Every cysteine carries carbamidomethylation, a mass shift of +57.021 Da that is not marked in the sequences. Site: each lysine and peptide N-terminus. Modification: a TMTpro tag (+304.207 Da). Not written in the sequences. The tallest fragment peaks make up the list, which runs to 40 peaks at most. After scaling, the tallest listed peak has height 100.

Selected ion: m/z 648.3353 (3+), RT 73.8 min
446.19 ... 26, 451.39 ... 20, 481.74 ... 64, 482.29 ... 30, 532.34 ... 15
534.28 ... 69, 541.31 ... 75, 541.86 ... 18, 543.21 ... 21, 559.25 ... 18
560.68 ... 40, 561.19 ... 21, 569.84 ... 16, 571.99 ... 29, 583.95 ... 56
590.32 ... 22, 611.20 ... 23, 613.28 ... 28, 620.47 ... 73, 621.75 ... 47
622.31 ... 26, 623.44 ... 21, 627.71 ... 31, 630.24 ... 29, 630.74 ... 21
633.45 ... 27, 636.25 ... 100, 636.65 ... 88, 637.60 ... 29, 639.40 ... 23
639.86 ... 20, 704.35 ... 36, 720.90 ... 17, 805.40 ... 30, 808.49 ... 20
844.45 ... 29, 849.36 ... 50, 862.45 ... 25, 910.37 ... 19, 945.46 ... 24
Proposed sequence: ADVFATATGTGGSWAAR, probability 0.90
Modified residues: only the fixed ones | Monoisotopic mass: 1941.9869 Da | Intensity explained: 33% | Bond coverage: 7 of 16 | Protein match: Integrin-like protein (KY5_4972c, A0A291QDV0) | Location: 163-179
Peak labels: 704.35 y7, 805.40 y8, 862.45 y9, 482.29 y10^2, 808.49 b5, 541.31 b8^2, 569.84 b9^2, 620.47 b10^2, 720.90 b13^2, 849.36 b15^2, 630.24 y6-NH3, 532.34 b8-H2O^2, 639.86 b11-H2O^2, 590.32 y5 or b3

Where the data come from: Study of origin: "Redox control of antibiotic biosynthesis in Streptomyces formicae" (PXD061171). The sample comes from Streptomyces formicae. Sample details: material: whole-cell biomass; medium: SFM agar; time: 5 days growth. Digestion protease: trypsin. Mass spectrometer Orbitrap Eclipse, fragmentation CID. Fragment masses are of low resolution, good to about 0.5 m/z.